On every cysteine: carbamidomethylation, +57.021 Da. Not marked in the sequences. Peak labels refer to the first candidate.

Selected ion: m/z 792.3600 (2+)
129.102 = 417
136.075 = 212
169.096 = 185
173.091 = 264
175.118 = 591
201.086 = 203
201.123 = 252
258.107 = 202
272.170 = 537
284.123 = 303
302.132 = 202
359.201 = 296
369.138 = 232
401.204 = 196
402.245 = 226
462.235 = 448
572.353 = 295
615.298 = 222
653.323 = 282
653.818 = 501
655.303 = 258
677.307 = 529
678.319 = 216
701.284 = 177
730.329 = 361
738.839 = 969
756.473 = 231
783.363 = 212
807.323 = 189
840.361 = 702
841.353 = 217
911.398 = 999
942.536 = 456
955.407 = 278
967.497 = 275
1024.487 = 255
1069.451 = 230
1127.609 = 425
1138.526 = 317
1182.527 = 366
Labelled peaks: 175.12 y1 +R, 677.31 y5, 911.40 y7 +SF, 1024.49 y8 +L, 1138.53 y9 +N, 655.30 b7-H2O, 783.36 parent-H2O++, 462.24 int. NLSF
Potential peptides:
  EGGTTNLSFNCLDR, probability 0.90
Mass error: +0.6 ppm | Intensity explained: 26% | Bond coverage: 5 of 13 | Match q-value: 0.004 | Precursor neutral mass: 1582.705 Da | Termini: one end was not made by the enzyme | Stretches of unproven order: E1-T5, S8-F9, N10-D13

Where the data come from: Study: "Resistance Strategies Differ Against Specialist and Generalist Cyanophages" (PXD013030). Conditions of this sample: organism: Synechococcus; treatment: cyanophage infection. The proteins underwent trypsin digestion. Data were collected with HCD fragmentation on Q Exactive.